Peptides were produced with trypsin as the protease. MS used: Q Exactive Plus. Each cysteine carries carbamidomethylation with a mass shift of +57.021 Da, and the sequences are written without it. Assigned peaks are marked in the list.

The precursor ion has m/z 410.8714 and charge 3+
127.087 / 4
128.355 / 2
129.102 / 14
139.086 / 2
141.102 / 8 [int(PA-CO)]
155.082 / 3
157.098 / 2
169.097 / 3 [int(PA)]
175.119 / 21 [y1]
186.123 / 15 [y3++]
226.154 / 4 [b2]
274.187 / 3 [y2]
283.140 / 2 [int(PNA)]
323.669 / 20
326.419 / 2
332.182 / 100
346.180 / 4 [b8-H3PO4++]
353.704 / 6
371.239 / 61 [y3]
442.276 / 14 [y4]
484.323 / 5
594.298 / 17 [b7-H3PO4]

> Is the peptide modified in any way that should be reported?
Reportable modification: yes; phosphorylation on S7.

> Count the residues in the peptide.
12 residues in total.

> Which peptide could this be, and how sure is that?
#1 KPNAGGS[Phospho]PAPVR 99%

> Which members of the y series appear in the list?
y1, y2, y3 and y4.

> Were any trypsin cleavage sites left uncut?
None.

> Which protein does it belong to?
MAP7 domain-containing protein 1 (MAP7D1, Q3KQU3), residues 393 to 404.

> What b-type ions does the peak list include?
b2.